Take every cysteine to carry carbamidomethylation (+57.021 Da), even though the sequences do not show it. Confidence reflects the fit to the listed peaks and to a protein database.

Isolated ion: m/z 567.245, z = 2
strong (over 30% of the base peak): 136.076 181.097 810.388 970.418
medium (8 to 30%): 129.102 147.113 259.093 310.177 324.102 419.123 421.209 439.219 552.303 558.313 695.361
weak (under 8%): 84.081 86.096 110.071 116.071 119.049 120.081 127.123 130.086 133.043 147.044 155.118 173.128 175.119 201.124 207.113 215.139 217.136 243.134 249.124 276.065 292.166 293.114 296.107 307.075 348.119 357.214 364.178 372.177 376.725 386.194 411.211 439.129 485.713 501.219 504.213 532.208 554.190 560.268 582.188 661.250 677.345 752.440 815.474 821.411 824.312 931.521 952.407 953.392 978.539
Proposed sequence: YCDE[Methyl]IEYK (prob. 90%)
Matched intensity: 77%; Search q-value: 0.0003; Measured neutral mass: 1132.475 Da
Ions assigned:
136.08  imm. Y
810.39  y6
970.42  y7
310.18  y2
419.12  CDE[Methyl] internal
421.21  y3-H2O
439.22  y3
695.36  y5
147.11  y1
324.10  b2
259.09  DE[Methyl] internal
129.10  y1-H2O
552.30  y4
501.22  DE[Methyl]IE internal
439.13  b3
296.11  a2
372.18  DE[Methyl]I internal
130.09  y1-NH3
276.07  CD internal
86.10  imm. L/I
532.21  CDE[Methyl]I internal
133.04  imm. C(cam)
243.13  IE internal
953.39  y7-NH3
485.71  y7++
292.17  y2-H2O
582.19  b4
84.08  imm. K-NH3
824.31  b6
386.19  E[Methyl]IE internal
215.14  IE-CO internal
677.35  y5-H2O
554.19  a4
293.11  EY internal
952.41  y7-H2O

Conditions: Source organism: Prevotella intermedia ATCC 25611 = DSM 20706. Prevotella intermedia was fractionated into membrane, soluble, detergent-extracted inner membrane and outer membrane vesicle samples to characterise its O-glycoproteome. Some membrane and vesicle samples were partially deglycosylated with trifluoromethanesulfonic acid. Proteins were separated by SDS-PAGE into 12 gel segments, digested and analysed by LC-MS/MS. Conditions of this sample: strain: ATCC 25611. Protein digestion was performed with trypsin. Instrument = Orbitrap Fusion Lumos.